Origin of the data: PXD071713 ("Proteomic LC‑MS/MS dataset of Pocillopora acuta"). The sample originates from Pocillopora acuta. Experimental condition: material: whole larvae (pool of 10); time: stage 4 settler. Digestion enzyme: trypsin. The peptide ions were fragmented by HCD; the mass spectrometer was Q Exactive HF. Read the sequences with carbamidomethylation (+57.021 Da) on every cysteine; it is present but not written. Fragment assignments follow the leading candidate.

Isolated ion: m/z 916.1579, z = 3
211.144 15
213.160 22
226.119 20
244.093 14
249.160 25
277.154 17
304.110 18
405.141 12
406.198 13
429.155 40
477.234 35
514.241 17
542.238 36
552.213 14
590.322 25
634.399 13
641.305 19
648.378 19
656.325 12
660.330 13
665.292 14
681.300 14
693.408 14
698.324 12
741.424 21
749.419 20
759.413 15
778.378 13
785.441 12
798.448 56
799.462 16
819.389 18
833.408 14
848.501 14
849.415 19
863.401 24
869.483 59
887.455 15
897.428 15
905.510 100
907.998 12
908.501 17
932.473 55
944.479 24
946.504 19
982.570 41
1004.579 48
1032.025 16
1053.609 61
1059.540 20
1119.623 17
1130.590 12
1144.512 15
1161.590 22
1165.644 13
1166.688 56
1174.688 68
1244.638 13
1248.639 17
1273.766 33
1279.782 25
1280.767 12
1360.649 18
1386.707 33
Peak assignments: 249.160 [a2], 277.154 [b2], 406.198 [b3], 429.155 [internal PCGN], 477.234 [b4], 542.238 [internal PCGNI], 590.322 [b5], 634.399 [y5], 641.305 [internal PCGNIV], 749.419 [y6], 833.408 [b7], 848.501 [y7], 905.510 [y8], 907.998 [y17(2+)], 908.501 [y17(2+) 13C], 932.473 [b8], 1004.579 [y9], 1174.688 [y11], 1273.766 [y12]
Proposed sequence: YIEAIENVPCGNIVGLVGVDQFLVK 0.99
PTMs: only the fixed ones
Matched intensity: 39%
Measured neutral mass: 2745.452 Da
Order not shown by the fragments: Y1-I2, E6-N7, P9-I13, G15-L16, Q21-K25